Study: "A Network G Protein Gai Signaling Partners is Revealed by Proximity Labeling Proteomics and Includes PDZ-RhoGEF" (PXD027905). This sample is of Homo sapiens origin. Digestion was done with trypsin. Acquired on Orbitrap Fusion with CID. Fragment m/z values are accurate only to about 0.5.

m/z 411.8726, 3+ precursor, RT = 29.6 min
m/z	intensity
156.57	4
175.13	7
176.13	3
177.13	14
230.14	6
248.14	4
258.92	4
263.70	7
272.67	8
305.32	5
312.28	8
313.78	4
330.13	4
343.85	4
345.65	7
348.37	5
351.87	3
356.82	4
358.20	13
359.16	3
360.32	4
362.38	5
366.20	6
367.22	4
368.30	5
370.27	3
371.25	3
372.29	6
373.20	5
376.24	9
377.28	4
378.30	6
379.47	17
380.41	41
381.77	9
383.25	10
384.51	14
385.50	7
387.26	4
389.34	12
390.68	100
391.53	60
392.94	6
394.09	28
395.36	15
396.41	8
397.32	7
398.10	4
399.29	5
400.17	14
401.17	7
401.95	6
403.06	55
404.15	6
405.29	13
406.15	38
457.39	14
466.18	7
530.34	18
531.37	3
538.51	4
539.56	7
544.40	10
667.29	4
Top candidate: (+229.16)-QVSC(+57.02)M(+15.99)AHR, probability 99%
Mods: a TMT 6/10/11-plex tag on the N-terminus, carbamidomethylation on C4 and oxidation on M5
Calculated mass: 1232.5957 Da
Share of listed intensity explained: 24%
Cleavages seen: 7 of 7
Taxon: Homo sapiens
Precursor neutral mass: 1232.596 Da
Order taken from the database: none
What each peak is: 175.13 [y1], 312.28 [y2], 358.20 [b1], 359.16 [b1 isotope], 380.41 [y6-H2O++], 383.25 [y3], 389.34 [y6++], 406.15 [parent-H2O+++], 457.39 [b2], 530.34 [y4], 531.37 [y4 isotope], 544.40 [b3]